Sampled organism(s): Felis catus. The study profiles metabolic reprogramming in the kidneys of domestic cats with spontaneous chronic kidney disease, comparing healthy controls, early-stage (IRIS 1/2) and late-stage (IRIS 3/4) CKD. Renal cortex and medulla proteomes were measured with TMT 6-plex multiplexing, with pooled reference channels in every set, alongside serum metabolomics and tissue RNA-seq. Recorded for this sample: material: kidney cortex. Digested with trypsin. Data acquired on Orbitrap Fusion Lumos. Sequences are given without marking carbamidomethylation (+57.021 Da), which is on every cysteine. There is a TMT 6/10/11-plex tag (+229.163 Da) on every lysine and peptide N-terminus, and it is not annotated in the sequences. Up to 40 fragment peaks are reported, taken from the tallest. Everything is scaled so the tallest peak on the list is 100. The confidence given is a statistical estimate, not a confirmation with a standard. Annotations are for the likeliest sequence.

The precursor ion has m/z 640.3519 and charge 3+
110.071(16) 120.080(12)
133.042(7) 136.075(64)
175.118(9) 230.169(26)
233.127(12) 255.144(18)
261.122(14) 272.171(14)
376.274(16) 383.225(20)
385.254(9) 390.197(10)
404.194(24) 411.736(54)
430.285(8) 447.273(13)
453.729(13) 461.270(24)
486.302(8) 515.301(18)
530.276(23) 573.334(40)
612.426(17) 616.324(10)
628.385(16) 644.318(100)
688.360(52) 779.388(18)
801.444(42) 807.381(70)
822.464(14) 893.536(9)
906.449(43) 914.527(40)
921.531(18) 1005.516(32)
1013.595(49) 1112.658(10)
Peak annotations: y1 (175.118) | y2 (272.171) | y3 (385.254) | y4 (486.302) | y5 (573.334) | y6 (688.360) | y7 (801.444) | y8 (914.527) | y9 (1013.595) | y10 (1112.658) | b3 (530.276) | b4 (644.318) | b5 (807.381) | b6 (906.449) | b7 (1005.516) | y2-17 (255.144) | a4 (616.324) | a5 (779.388) | immonium Y (136.075) | cleaved tag (230.169)
Proposed sequence: DGQNYVVLLDSTLPR (99%)
Mods: only the fixed ones | Chemical formula: C82[13C]4H140N21[15N]O27 | Calculated mass: 1918.0363 Da | Error: -1.3 ppm | Bond coverage: 12 of 14 | Observed mass: 1918.034 Da